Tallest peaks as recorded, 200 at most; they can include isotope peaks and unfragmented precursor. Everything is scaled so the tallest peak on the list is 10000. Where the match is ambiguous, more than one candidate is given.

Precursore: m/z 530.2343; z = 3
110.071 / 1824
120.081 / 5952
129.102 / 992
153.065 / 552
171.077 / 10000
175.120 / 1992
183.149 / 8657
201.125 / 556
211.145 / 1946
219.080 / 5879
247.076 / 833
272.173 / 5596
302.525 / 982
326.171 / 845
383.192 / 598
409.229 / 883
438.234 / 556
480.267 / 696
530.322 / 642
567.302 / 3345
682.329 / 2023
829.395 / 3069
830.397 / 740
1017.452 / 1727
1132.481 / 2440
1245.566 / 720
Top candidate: DMPLDGMFDSAHPR (99%)
Modifications: none | Matched intensity: 78% | Observed mass: 1587.681 Da
Annotated peaks: 175.120 = y1, 272.173 = y2, 409.229 = y3, 480.267 = y4, 567.302 = y5, 682.329 = y6, 829.395 = y7, 1017.452 = y9, 1132.481 = y10, 1245.566 = y11, 247.076 = b2, 219.080 = a2, 183.149 = internal PL-CO, 211.145 = internal PL, 326.171 = internal PLD, 383.192 = internal PLDG, 110.071 = immonium H, 120.081 = immonium F, 830.397 = y7+i

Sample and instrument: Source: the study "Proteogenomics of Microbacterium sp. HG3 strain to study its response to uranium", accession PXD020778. Sampled organism(s): Microbacterium sp. Recorded for this sample: strain: HG3. Proteins were cut into peptides with trypsin. The peptides were measured on Q Exactive HF.